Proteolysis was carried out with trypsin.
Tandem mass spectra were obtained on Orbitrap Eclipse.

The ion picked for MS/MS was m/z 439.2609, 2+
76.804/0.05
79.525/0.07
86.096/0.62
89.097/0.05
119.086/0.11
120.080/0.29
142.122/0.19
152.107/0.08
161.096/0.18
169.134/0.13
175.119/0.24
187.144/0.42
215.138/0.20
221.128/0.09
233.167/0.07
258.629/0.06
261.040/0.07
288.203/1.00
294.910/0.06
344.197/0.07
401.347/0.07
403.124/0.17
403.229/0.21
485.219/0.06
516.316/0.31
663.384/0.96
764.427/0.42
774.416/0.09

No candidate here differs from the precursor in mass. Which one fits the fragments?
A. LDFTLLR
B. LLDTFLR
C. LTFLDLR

C = LTFLDLR. The number of matched b and y ions is 3 for A, 3 for B and 7 for C.

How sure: almost certain
Ion assignments:
- 86.096: imm. L/I
- 120.080: imm. F
- 175.119: y1
- 187.144: a2
- 215.138: b2
- 288.203: y2
- 344.197: b3-H2O
- 403.229: y3
- 516.316: y4
- 663.384: y5
- 764.427: y6